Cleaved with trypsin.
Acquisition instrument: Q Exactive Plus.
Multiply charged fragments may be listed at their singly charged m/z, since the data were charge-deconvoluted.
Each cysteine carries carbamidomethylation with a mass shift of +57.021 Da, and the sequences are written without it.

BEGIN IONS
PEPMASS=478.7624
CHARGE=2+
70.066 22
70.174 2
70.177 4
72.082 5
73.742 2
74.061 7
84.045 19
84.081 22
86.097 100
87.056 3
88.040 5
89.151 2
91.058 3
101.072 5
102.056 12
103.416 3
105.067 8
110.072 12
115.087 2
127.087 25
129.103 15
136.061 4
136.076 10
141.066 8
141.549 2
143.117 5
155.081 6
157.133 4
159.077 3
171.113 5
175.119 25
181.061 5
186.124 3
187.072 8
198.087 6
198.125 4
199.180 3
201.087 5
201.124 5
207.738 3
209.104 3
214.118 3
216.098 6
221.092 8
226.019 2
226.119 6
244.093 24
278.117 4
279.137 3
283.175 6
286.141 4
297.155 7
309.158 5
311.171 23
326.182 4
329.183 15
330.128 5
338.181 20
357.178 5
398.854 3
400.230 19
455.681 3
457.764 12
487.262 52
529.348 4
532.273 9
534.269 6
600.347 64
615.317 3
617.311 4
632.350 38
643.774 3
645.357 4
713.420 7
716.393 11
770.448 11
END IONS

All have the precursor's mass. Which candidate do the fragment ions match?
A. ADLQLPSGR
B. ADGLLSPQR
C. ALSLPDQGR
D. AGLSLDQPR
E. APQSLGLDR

Option B, ADGLLSPQR.

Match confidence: 0.99
Peak assignments: 175.12: y1 +R, 400.23: y3 +PQ, 487.26: y4 +S, 600.35: y5 +L, 770.45: y7 +GL, 187.07: b2 +AD, 244.09: b3 +G, 357.18: b4 +L, 159.08: a2, 216.10: a3, 329.18: a4, 143.12: int. GL-CO, 171.11: int. GL, 198.13: int. PQ-CO, 201.12: int. LS, 226.12: int. PQ, 286.14: int. DGL, 70.07: P immonium, 84.05: Q-NH3 immonium, 86.10: L/I immonium, 88.04: D immonium, 101.07: Q immonium